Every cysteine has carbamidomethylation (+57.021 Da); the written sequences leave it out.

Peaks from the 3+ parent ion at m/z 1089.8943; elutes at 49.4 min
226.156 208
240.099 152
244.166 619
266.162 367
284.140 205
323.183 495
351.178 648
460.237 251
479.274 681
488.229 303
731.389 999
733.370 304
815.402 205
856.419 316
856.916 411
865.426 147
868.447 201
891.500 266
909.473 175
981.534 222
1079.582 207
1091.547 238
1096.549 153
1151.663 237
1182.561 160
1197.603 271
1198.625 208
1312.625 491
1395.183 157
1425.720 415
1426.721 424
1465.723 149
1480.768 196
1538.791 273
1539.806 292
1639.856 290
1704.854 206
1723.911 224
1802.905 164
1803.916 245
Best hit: AAAHKPWFGIEQEYTLLDTDLHPFGWPK, near certain, 99%
Mods: none | Calculated monoisotopic mass: 3266.6189 Da | Precursor mass error: +12.9 ppm | Explained intensity: 81% | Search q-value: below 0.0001 | Precursor neutral mass: 3266.661 Da | Residues the ladder does not order: A1-H4, P6-F8, G9-I10, E11-E13, P23-W26, P27-K28
Ions assigned:
244.166 → y2
731.389 → y6
868.447 → y7
981.534 → y8
1096.549 → y9
1197.603 → y10
1312.625 → y11
1425.720 → y12
1538.791 → y13
1639.856 → y14
1802.905 → y15
1395.183 → y23++
351.178 → b4
479.274 → b5
909.473 → b8
1079.582 → b10
1465.723 → b13
733.370 → b13++
865.426 → b15++
226.156 → y2-H2O
856.419 → b15-H2O++
856.916 → b15-NH3++
323.183 → a4
266.162 → int(HK)
284.140 → int(PW)
488.229 → int(PWFG)
1426.721 → y12 13C
1539.806 → y13 13C
1803.916 → y15 13C

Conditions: The digestion used trypsin. Mass spectrometer: Q Exactive HF.